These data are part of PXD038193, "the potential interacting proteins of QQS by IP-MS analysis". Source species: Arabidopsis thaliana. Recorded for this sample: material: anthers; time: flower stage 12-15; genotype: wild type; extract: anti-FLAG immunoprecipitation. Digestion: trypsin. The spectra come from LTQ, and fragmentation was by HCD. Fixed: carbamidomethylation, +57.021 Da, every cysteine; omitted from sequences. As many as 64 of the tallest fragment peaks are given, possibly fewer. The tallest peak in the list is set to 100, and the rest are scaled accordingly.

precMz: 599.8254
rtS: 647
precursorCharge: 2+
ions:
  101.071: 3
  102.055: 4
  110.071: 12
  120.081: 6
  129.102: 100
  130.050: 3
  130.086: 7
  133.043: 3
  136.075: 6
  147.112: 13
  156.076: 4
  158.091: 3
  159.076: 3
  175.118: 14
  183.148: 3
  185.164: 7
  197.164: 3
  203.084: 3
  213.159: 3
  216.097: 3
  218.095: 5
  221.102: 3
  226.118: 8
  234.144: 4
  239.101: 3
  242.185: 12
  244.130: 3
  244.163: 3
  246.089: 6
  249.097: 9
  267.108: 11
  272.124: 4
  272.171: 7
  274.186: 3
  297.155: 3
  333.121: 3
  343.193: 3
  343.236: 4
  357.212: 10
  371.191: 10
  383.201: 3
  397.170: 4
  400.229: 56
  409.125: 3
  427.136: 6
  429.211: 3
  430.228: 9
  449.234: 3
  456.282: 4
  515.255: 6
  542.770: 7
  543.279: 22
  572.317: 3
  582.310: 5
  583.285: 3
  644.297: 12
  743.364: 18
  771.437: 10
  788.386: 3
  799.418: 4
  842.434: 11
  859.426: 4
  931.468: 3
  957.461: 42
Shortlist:
- IKDVVEDPQR [firm]
PTMs: none | Formula: C51H87N15O18 | Theoretical neutral mass: 1197.6354 Da | Precursor error: +0.7 ppm | Observed mass: 1197.636 Da | Stretches of unproven order: P8-Q9
Marked peaks: {"101.071": "immonium Q", "102.055": "immonium E", "158.091": "y1-17", "175.118": "y1", "242.185": "b2", "357.212": "b3", "383.201": "y3-17", "400.229": "y3", "456.282": "b4", "515.255": "y4", "543.279": "y9^2", "644.297": "y5", "743.364": "y6", "799.418": "b7", "842.434": "y7", "957.461": "y8"}